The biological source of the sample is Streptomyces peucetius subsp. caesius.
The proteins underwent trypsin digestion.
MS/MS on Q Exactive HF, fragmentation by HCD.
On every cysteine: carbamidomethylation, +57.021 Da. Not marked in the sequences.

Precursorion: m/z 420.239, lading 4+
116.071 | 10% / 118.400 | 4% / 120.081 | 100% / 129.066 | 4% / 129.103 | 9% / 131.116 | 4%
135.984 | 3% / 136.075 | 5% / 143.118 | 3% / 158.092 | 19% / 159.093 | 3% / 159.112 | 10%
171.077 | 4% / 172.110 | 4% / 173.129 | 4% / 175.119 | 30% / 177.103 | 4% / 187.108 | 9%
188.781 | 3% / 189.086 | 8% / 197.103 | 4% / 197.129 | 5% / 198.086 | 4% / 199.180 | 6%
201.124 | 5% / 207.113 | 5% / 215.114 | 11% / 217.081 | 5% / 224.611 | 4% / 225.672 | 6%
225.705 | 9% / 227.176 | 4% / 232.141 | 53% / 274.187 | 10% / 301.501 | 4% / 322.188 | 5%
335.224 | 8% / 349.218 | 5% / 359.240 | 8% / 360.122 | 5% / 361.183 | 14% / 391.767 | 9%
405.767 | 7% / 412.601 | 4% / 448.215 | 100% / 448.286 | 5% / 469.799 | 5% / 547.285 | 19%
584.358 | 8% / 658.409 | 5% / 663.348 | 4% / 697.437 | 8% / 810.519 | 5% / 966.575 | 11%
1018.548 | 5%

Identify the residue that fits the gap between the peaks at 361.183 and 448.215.
Observed 87.032, residue mass 87.032, matched to serine (S).

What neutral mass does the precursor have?
1676.927 Da, found by subtracting 1.00728 from the m/z and multiplying the difference by 4.

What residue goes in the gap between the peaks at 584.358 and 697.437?
A gap of 113.079 fits leucine or isoleucine (L/I), residue mass 113.084.

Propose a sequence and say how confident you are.
GKRLEILSSFVSEGR (almost certain)

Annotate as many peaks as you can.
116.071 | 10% [n/a] / 118.400 | 4% [n/a] / 120.081 | 100% [imm. F] / 129.066 | 4% [n/a] / 129.103 | 9% [n/a] / 131.116 | 4% [n/a]
135.984 | 3% [n/a] / 136.075 | 5% [n/a] / 143.118 | 3% [n/a] / 158.092 | 19% [y1-NH3] / 159.093 | 3% [n/a] / 159.112 | 10% [int. VS-CO]
171.077 | 4% [n/a] / 172.110 | 4% [n/a] / 173.129 | 4% [int. LS-CO] / 175.119 | 30% [y1] / 177.103 | 4% [n/a] / 187.108 | 9% [int. VS]
188.781 | 3% [n/a] / 189.086 | 8% [int. SE-CO] / 197.103 | 4% [n/a] / 197.129 | 5% [n/a] / 198.086 | 4% [n/a] / 199.180 | 6% [int. IL-CO]
201.124 | 5% [int. LS] / 207.113 | 5% [n/a] / 215.114 | 11% [y2-NH3] / 217.081 | 5% [int. SE] / 224.611 | 4% [y4²⁺] / 225.672 | 6% [n/a]
225.705 | 9% [n/a] / 227.176 | 4% [int. IL] / 232.141 | 53% [y2] / 274.187 | 10% [n/a] / 301.501 | 4% [n/a] / 322.188 | 5% [n/a]
335.224 | 8% [n/a] / 349.218 | 5% [b6²⁺] / 359.240 | 8% [n/a] / 360.122 | 5% [n/a] / 361.183 | 14% [y3] / 391.767 | 9% [n/a]
405.767 | 7% [b7²⁺] / 412.601 | 4% [n/a] / 448.215 | 100% [y4] / 448.286 | 5% [n/a] / 469.799 | 5% [n/a] / 547.285 | 19% [y5]
584.358 | 8% [b5] / 658.409 | 5% [n/a] / 663.348 | 4% [n/a] / 697.437 | 8% [b6] / 810.519 | 5% [b7] / 966.575 | 11% [b9-H2O]
1018.548 | 5% [n/a]

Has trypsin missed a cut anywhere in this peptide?
2, namely after K2 and R3.

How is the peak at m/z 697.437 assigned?
m/z 697.437 is labelled b6, which refers to the first 6 residues (GKRLEI), charge 1+.